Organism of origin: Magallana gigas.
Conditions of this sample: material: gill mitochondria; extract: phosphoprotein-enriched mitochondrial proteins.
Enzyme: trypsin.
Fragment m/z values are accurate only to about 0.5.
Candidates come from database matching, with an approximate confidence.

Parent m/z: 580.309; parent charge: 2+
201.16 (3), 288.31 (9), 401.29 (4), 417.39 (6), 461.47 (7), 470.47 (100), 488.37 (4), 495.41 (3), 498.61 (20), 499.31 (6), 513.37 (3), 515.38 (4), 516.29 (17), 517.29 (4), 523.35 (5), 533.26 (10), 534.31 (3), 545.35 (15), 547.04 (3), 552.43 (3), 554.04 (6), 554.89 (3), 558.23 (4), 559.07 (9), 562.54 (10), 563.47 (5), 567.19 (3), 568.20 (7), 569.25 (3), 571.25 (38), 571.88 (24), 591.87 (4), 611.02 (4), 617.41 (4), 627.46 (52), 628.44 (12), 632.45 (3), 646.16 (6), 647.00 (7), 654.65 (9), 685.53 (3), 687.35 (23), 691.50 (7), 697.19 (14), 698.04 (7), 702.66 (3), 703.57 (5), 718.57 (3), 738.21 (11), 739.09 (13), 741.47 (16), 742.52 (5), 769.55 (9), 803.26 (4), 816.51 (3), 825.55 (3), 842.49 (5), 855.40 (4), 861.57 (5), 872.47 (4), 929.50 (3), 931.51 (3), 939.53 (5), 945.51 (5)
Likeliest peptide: YGPTNPLELR
Match confidence: 99%
Chemical formula: C52H82N14O16
Calculated mass: 1158.6033 Da
Intensity explained: 51%
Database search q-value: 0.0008
Order not fixed by the main ion series: Y1-G2, P6-L7, L9-R10
Assignments: 288.31 y2; 417.39 y3; 627.46 y5; 741.47 y6; 842.49 y7; 939.53 y8; 470.47 y8 2+; 533.26 b5; 872.47 b8; 513.37 y4-NH3; 825.55 y7-NH3; 401.29 b4-H2O; 515.38 b5-H2O; 516.29 b5-NH3; 855.40 b8-NH3; 571.25 precursor-H2O 2+; 517.29 b5-NH3 iso1; 534.31 b5 iso1; 628.44 y5 iso1; 742.52 y6 iso1